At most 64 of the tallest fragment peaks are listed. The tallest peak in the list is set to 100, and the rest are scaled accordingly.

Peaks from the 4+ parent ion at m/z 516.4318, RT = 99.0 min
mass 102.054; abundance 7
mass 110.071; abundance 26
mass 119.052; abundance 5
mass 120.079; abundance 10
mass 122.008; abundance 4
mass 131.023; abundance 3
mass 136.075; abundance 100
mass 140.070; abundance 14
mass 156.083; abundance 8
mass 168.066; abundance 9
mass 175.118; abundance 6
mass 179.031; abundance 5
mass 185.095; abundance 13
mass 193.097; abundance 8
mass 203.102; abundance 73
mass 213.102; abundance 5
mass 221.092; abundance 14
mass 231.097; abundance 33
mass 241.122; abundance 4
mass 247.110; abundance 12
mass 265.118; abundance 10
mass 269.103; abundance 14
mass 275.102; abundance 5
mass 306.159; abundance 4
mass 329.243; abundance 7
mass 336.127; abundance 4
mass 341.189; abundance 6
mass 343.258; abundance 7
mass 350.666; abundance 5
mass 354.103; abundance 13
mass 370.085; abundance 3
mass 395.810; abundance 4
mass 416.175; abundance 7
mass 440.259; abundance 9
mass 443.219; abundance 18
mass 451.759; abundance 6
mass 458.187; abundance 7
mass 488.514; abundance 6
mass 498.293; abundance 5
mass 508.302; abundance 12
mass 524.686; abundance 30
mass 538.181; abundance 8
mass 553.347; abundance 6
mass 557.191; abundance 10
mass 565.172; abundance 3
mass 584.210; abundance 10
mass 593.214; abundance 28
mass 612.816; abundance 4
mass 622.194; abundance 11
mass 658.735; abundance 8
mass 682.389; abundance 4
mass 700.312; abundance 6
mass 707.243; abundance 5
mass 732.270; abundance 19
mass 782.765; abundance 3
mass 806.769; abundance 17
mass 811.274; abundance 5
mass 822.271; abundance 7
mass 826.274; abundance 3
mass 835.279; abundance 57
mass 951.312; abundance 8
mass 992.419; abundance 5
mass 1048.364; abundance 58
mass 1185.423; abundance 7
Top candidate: TEYGC(mmts)FMHPEDC(mmts)DHMR [near certain]
Modified residues: methylthio (MMTS) blocking on C5 and methylthio (MMTS) blocking on C12
Chemical formula: C83H119N23O27S6
Theoretical neutral mass: 2061.6970 Da
Share of listed intensity explained: 71%
Bond coverage: 13 of 15
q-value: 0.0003
Observed mass: 2061.698 Da
Marked peaks:
102.05	imm. E
110.07	imm. H
120.08	imm. F
136.08	imm. Y
175.12	y1
193.10	YG-CO internal
203.10	a2
221.09	YG internal
231.10	b2
306.16	y2
395.81	y9³⁺
416.18	FMH internal
443.22	y3
488.51	y11³⁺
524.69	y8²⁺
538.18	y12³⁺
557.19	y13³⁺
565.17	C(mmts)FMH internal
584.21	y9-H2O²⁺
593.21	y9²⁺
658.74	y10²⁺
707.24	y5
732.27	y11²⁺
806.77	y12²⁺
822.27	y6
826.27	y13-H2O²⁺
835.28	y13²⁺
951.31	y7
1048.36	y8
1185.42	y9

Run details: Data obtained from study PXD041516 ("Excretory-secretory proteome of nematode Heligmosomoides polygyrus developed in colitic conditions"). Sampled organism(s): Heligmosomoides polygyrus bakeri. Conditions of this sample: material: excretory-secretory products; time: L4 stage (6 days post infection). The proteins had been digested by trypsin. MS used: LTQ Orbitrap Elite.